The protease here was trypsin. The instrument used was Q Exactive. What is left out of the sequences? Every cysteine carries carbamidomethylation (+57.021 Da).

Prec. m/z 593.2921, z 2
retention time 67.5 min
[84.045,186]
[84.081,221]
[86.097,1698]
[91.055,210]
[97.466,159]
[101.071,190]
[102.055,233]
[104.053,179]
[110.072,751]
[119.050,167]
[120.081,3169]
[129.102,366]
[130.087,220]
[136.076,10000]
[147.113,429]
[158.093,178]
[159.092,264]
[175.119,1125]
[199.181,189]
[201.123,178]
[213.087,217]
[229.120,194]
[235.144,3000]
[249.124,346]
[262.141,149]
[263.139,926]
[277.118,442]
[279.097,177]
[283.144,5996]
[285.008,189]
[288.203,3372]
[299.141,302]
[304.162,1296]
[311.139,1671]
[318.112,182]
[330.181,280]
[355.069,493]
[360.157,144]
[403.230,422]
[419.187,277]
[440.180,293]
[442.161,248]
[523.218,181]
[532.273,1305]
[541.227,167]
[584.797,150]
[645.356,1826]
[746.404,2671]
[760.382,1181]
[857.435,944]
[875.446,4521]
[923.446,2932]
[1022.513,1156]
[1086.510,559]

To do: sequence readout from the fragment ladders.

With a charge of 2+, the precursor at m/z 593.2921 amounts to 1184.570 Da as a neutral molecule.

Starting from water plus a proton (19.018), the y series reads from the C-terminus:
y1 175.119: +156.101 = R
y2 304.162: +129.043 = E
y3 419.187: +115.025 = D
y4 532.273: +113.086 = L/I
y5 645.356: +113.083 = L/I
y6 760.382: +115.026 = D
y7 923.446: +163.064 = Y
y8 1086.510: +163.064 = Y
Beyond the last y ion, up to the whole peptide (MH+): 99.07 = V

We read the b series from the N-terminus, starting from a proton (1.007):
b2 263.139: +262.132 = possibly V + Y
b4 541.227: +278.088 = possibly D + Y, or M + M(+15.99)

The peptide VYYDLLDER is the match, with a theoretical mass of 1184.571 Da. These steps cannot tell L from I.

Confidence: 0.95
Matched peaks: {"immonium E-H2O": 84.045, "immonium L/I": 86.097, "immonium E": 102.055, "immonium Y": 136.076, "y1-NH3": 158.093, "y1": 175.119, "int. DL-CO": 201.123, "int. DL": 229.120, "a2": 235.144, "b2": 263.139, "int. YD": 279.097, "y2": 304.162, "y3": 419.187, "int. YYD": 442.161, "b4-H2O": 523.218, "y4": 532.273, "b4": 541.227, "y5": 645.356, "y6": 760.382, "y7": 923.446, "y8": 1086.510}